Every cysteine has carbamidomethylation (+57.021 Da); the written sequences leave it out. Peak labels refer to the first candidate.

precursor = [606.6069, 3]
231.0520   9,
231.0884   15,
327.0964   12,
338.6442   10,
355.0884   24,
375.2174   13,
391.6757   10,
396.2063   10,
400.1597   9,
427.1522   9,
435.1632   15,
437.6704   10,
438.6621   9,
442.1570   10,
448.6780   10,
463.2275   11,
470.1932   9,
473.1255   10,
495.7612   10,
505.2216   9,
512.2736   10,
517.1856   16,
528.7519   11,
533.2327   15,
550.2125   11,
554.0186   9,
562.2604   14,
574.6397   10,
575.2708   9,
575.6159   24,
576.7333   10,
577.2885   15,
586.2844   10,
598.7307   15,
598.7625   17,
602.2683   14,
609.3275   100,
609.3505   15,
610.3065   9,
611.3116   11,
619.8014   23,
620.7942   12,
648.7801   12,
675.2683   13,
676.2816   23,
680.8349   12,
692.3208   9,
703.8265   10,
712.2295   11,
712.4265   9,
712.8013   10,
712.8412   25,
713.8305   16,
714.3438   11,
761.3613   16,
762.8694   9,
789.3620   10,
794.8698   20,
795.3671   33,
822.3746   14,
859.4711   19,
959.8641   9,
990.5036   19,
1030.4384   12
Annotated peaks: 375.2174 (y3), 435.1632 (int WTM[Oxidation]), 463.2275 (int PHVE), 495.7612 (y8^2+), 512.2736 (y4), 517.1856 (int TM[Oxidation]MH), 609.3275 (y5), 619.8014 (y10^2+), 680.8349 (y11-CH4SO^2+), 703.8265 (y11-H2O^2+), 712.8412 (y11^2+), 859.4711 (y7), 990.5036 (y8)
Peptide matches:
1. TEYWTM[Oxidation]MHIPHVEK: probable, 95%
Modifications: oxidation on M6; Elemental formula: C82H120N20O23S2; Error: -15.8 ppm; Backbone bonds with an ion: 7 of 13; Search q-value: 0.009; Stretches of unproven order: T1-Y3, T5-M6, H8-I9, V12-K14

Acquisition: The sample: organism: Macaca fascicularis; material: sperm. Proteins were digested with trypsin. For these measurements the instrument was timsTOF Pro.